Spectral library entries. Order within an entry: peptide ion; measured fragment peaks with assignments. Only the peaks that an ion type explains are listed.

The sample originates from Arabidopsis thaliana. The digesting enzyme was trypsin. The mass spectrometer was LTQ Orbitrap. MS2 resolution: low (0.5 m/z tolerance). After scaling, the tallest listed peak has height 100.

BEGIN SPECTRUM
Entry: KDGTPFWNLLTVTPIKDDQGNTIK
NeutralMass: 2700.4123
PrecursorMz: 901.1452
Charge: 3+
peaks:
'384.26' '13' (b4-H2O);
'614.95' '22' (y11 2+);
'642.46' '8' (y6-H2O);
'643.42' '18' (y6-NH3 or b17 3+);
'660.45' '27' (y6);
'661.49' '12' (y6 13C);
'665.70' '21' (y12 2+);
'678.10' '6' (b12-H2O 2+);
'728.37' '6' (b13-H2O 2+);
'737.68' '8' (b13 2+);
'767.80' '7' (y20 3+);
'775.45' '15' (y7);
'890.48' '28' (y8);
'935.68' '9' (y17 2+);
'964.35' '14' (b17 2+);
'1012.54' '6' (b18-H2O 2+);
'1018.52' '12' (y9);
'1021.83' '66' (b18 2+);
'1028.83' '14' (y18 2+);
'1102.41' '8' (y19 2+);
'1150.76' '100' (y20 2+);
'1172.78' '7' (b10);
'1221.90' '13' (b22 2+);
'1228.73' '56' (y11);
'1229.97' '87' (y22 2+);
'1269.43' '15' (b23-H2O 2+);
'1278.15' '17' (b23 2+ or y23-H2O 2+);
'1287.26' '70' (y23 2+);
'1329.72' '23' (y12);
'1330.78' '15' (y12 13C);
'1372.77' '11' (b12);
'1373.69' '7' (b12 13C);
'1473.72' '15' (b13);
'1474.86' '12' (b13 13C);
'1529.74' '6' (y14);
'1530.88' '6' (y14 13C)
END SPECTRUM
Confidence: 0.99